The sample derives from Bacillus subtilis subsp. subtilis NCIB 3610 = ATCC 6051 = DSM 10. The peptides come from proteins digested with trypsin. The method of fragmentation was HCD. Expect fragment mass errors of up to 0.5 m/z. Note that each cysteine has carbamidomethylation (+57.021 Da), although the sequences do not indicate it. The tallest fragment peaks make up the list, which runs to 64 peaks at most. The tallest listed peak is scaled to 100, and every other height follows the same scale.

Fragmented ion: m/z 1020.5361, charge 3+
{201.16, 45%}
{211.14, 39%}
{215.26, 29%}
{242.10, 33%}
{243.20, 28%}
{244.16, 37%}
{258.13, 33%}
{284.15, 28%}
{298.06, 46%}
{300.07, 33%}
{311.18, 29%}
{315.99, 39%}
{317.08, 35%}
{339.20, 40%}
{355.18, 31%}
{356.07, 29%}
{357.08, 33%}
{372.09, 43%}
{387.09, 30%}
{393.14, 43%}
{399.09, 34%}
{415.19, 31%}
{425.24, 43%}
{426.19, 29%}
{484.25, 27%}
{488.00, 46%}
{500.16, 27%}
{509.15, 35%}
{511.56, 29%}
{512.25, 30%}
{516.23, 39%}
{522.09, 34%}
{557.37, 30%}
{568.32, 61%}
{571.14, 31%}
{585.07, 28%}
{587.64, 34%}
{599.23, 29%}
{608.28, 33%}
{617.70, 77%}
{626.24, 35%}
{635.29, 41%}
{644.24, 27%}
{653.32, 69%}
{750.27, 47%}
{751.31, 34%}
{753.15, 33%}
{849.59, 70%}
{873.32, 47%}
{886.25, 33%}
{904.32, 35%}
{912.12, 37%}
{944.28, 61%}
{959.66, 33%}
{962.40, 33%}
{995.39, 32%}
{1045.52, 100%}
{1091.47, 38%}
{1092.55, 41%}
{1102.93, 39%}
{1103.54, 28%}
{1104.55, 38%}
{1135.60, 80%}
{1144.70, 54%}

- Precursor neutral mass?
  3058.586 Da, from (m/z − 1.00728) × 3.

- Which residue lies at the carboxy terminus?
  K, that is, lysine.

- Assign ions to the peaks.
  y3 +FVK = 393.14; y4 +E = 522.09; y5 +I = 635.29; y6 +D = 750.27; y8 +LV = 962.40; y9 +E = 1091.47; b3 +VTD = 315.99; b5 +TV = 516.23; b6 +Q = 644.24; b8 +EM = 904.32; b10 +AQ = 1103.54; b3-H2O = 298.06; b6-H2O = 626.24

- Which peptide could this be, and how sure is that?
  VTDTVQEMAQPIVDSLQLELVDIEFVK
Assignment confidence: high